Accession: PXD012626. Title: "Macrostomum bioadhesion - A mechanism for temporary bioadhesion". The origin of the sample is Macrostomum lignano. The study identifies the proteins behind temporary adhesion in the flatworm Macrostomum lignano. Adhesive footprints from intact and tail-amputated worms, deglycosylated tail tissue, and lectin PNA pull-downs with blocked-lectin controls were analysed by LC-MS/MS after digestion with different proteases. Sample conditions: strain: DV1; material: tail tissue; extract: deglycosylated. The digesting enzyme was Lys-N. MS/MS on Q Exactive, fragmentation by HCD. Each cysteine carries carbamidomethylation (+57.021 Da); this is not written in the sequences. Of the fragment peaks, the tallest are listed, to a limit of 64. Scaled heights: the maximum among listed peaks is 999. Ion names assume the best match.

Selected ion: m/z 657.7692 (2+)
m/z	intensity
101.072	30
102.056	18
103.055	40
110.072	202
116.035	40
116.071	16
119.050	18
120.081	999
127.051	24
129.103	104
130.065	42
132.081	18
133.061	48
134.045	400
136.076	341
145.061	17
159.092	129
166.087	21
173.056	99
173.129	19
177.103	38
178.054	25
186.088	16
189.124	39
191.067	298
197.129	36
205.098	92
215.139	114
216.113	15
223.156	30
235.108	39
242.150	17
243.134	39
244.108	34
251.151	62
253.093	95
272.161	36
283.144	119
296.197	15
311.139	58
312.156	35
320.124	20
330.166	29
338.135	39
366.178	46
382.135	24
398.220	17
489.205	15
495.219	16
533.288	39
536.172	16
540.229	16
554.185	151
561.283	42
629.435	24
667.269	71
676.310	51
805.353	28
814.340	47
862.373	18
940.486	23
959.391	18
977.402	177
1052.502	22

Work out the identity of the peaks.
- 134.045: y1 +D
- 191.067: y2 +G
- 338.135: y3 +F
- 311.139: b2 +YF
- 561.283: b4 +LH
- 676.310: b5 +D
- 805.353: b6 +E
- 862.373: b7 +G
- 977.402: b8 +D
- 489.205: b8++
- 116.035: y1-H2O
- 173.056: y2-H2O
- 320.124: y3-H2O
- 959.391: b8-H2O
- 283.144: a2
- 533.288: a4
- 177.103: int. FG-CO
- 205.098: int. FG
- 223.156: int. LH-CO
- 251.151: int. LH
- 253.093: int. HD
- 366.178: int. LHD
- 382.135: int. HDE
- 398.220: int. FLH
- 495.219: int. LHDE
- 102.056: E immonium
- 110.072: H immonium
- 120.081: F immonium
- 136.076: Y immonium

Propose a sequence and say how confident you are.
YFLHDEGDFGD
Posterior probability: 99%